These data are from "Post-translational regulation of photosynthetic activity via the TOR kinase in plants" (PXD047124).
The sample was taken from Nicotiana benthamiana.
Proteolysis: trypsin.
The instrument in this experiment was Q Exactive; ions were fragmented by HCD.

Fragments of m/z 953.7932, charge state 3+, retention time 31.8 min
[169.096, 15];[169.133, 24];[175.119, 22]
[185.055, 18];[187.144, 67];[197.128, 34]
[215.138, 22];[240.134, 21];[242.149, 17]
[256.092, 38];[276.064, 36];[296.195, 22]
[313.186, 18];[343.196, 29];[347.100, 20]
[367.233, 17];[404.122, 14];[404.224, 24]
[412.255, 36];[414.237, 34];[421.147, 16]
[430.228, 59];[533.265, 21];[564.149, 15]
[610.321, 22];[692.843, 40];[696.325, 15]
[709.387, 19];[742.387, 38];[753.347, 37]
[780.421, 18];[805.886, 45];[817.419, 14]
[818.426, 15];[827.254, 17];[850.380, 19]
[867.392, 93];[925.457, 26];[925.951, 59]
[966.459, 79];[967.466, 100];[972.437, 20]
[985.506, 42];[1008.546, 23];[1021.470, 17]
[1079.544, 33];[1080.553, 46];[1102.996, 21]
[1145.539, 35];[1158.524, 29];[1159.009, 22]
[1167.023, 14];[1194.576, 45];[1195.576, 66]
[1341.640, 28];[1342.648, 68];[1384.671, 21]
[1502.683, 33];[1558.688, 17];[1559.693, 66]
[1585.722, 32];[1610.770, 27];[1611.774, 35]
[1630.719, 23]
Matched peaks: a2 at 187.144; y4 at 430.228; y9 at 985.506; y6-18 at 742.387; y10 at 1145.539; b2-18 at 197.128; b4 at 414.237; y14 at 1585.722; b3 at 343.196; y20-17(2+) at 1158.524; b2 at 215.138; y19(2+) at 1102.996; y15(2+) at 850.380; internal LQA at 313.186; y18(2+) at 1021.470; b7 at 818.426; y20(2+) at 1167.023; y7 at 817.419
Sequences that fit:
#1 TLQALQYVQDNPDEVC[+57.0215]PAGW[+15.9949]KPGEK (0.70)
Neutral mass: 2858.358 Da